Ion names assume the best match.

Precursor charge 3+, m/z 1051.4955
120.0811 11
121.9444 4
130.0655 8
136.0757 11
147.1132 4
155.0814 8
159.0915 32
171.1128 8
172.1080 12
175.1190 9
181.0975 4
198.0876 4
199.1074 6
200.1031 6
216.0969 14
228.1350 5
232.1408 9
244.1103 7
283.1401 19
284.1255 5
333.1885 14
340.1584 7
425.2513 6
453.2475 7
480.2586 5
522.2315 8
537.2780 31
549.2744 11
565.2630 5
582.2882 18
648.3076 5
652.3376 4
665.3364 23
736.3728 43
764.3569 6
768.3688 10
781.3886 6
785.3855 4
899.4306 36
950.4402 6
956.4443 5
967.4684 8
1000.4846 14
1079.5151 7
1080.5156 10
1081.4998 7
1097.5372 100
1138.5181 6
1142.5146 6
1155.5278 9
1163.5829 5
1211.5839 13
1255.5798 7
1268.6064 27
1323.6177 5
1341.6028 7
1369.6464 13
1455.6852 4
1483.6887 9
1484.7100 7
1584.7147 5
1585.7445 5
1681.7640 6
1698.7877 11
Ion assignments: y_1 at 175.1190, y_2 at 232.1408, y_3 at 333.1885, y_4 at 480.2586, y_5 at 537.2780, y_6 at 665.3364, y_7 at 736.3728, y_8 at 899.4306, y_9 at 1000.4846, y_10 at 1097.5372, y_10^2 at 549.2744, y_11 at 1211.5839, y_12 at 1268.6064, y_13 at 1369.6464, y_14 at 1483.6887, y_16 at 1698.7877, b_2 at 200.1031, b_7 at 652.3376, b_8 at 781.3886, b_9 at 967.4684, b_11 at 1155.5278, b_12 at 1341.6028, y_6-NH3 at 648.3076, y_10-H2O at 1079.5151, y_10-NH3 at 1080.5156, y_16-NH3 at 1681.7640, b_6-NH3 at 522.2315, b_8-NH3 at 764.3569, b_9-NH3 at 950.4402, a_2 at 172.1080, int(PG) at 155.0814, int(GL) at 171.1128, int(PT-H2O) at 181.0975, int(NT-H2O) at 198.0876, int(PT) at 199.1074, int(NT) at 216.0969, int(IN) at 228.1350, int(GW) at 244.1103, int(PGQ) at 283.1401, int(PGQGL) at 453.2475, int(PGQGLE) at 582.2882, imm F at 120.0811, imm Y at 136.0757, imm W at 159.0915
Call: QAPGQGLEWMGWINTNTGNPTYAQGFTGR
ID confidence: 0.99
Runners-up: none found
Calculated mass: 3151.4570 Da
Precursor error: +2.4 ppm
Intensity explained: 84%
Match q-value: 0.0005
Source protein: Immunoglobulin heavy variable 7-4-1 (IGHV7-4-1, A0A0J9YVY3)
Protein's organism: Homo sapiens
Precursor neutral mass: 3151.465 Da

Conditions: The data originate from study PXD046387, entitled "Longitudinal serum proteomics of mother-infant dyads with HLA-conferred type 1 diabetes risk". The sample is from Homo sapiens. Sample details: material: cord blood serum; clinical group: HLA-conferred type 1 diabetes risk; time: birth. Cleavage enzyme: trypsin. Spectra from Q Exactive HF, fragmentation method HCD.